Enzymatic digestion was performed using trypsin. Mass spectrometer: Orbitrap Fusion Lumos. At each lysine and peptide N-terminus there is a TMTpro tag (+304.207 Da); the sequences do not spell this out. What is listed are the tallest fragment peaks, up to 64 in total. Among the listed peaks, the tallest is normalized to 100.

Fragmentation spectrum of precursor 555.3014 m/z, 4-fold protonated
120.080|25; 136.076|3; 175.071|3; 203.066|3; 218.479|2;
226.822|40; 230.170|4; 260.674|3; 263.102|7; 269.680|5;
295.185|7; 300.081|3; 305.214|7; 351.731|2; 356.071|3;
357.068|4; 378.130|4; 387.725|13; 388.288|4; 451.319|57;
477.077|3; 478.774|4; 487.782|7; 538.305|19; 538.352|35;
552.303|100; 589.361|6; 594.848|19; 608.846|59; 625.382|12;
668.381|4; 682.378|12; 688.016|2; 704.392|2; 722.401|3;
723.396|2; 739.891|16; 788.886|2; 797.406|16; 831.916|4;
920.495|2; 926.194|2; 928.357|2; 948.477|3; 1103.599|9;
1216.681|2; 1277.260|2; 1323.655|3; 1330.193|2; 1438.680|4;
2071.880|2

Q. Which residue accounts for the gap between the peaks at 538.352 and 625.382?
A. Gap of 87.030 observed, consistent with residue mass 87.032 for serine (S).

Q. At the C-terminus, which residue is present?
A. Lysine [K].

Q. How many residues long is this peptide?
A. Peptide length = 14 residues.

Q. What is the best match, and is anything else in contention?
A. TRPDLSEIFDDSSK (very high, 99%)

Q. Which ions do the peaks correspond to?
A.
b7++ 552.303
b8++ 608.846
y1 451.319
y2 538.352
F immonium 120.080
b11++ 797.406
b10++ 739.891
b4++ 387.725
b9++ 682.378
y3 625.382
b7 1103.599
internal FD 263.102
tag ion 305.214
b6++ 487.782
y2++ 269.680
b6-H2O++ 478.774
b12-H2O++ 831.916
internal FDD 378.130
internal DS 203.066
internal SS 175.071
y4-H2O 722.401
y2-H2O++ 260.674
b11-NH3++ 788.886
b8 1216.681

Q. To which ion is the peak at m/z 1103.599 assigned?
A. What appears at m/z 1103.599 is b7, namely the first 7 residues (TRPDLSE), charge 1+.

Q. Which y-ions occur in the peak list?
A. y1, y2 and y3.